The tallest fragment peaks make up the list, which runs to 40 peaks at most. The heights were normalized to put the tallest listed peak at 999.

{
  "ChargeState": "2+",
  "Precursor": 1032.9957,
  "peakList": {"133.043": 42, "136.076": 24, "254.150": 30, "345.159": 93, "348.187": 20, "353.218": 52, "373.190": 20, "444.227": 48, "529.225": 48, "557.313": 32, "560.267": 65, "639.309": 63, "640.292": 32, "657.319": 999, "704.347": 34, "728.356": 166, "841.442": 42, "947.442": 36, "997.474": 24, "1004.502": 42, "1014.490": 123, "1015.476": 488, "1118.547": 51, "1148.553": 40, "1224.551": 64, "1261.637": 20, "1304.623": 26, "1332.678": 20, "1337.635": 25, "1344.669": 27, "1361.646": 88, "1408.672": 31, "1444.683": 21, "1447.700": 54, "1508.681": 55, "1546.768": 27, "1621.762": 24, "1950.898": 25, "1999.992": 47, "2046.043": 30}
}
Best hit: ALC(+57.02)VLM(+15.99)GWNYLAPPDNSK [0.99]
Mods: carbamidomethylation on C3 and oxidation on M6 | Theoretical neutral mass: 2063.9809 Da | Mass error: -1.9 ppm | Intensity explained: 69% | Bond coverage: 13 of 17 | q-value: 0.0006
Matched peaks: 657.32 y6, 728.36 y7, 345.16 b3, 1361.65 y12, 560.27 y5, 1224.55 b10, 639.31 y6-H2O, 1508.68 y13, 1118.55 y10, 444.23 b4, 133.04 C(cam) immonium, 841.44 y8, 1004.50 y9, 947.44 b8, 704.35 b6, 557.31 b5, 640.29 y6-NH3, 1408.67 b12, 1344.67 b12-CH4SO, 1304.62 y11, 1337.64 b11, 136.08 Y immonium, 1621.76 y14, 997.47 y17 2+, 1444.68 y13-CH4SO, 348.19 y3, 373.19 internal LC(+57.02)V

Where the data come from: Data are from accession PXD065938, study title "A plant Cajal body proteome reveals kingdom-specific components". Sample source (organism): Nicotiana benthamiana. Experimental condition: material: leaf nuclear fractions and isolated Cajal bodies; extract: fluorescence-activated sorted nuclei and particles, crosslink reversed; method: label-free, Orbitrap Exploris 480, top20 HCD; pooled peak list. Peptides were produced with trypsin as the protease. Note that fragments of known charge are reported as if singly charged.